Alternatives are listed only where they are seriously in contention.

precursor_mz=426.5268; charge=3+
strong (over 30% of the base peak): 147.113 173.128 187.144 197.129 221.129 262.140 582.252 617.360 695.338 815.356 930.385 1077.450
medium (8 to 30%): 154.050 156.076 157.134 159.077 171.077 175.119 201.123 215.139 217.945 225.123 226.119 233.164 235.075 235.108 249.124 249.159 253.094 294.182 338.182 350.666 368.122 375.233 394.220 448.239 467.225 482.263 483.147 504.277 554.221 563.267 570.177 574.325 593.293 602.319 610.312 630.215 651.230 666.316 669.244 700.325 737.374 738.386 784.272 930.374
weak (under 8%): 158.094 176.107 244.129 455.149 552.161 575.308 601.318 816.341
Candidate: VTFDDHDSVDK, near certain, 99%
Modifications: none
Molecular formula: C54H80N14O22
Monoisotopic mass: 1276.5572 Da
Error: +1.1 ppm
Cleavages seen: 8 of 10
Stretches of unproven order: V1-T2, S8-V9
Peak assignments:
m/z 147.113: y1
m/z 173.128: a2
m/z 201.123: b2
m/z 244.129: y2-H2O
m/z 262.140: y2
m/z 350.666: y6²⁺
m/z 368.122: DDH internal
m/z 448.239: y4
m/z 455.149: DHDS internal
m/z 483.147: DDHD internal
m/z 563.267: y5
m/z 700.325: y6
m/z 815.356: y7
m/z 930.385: y8
m/z 1077.450: y9

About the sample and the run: The sample analysed here came from Homo sapiens. Proteolytic enzyme: trypsin. The instrument used was Q Exactive HF. Charge deconvolution was applied to those fragments whose charge was readable.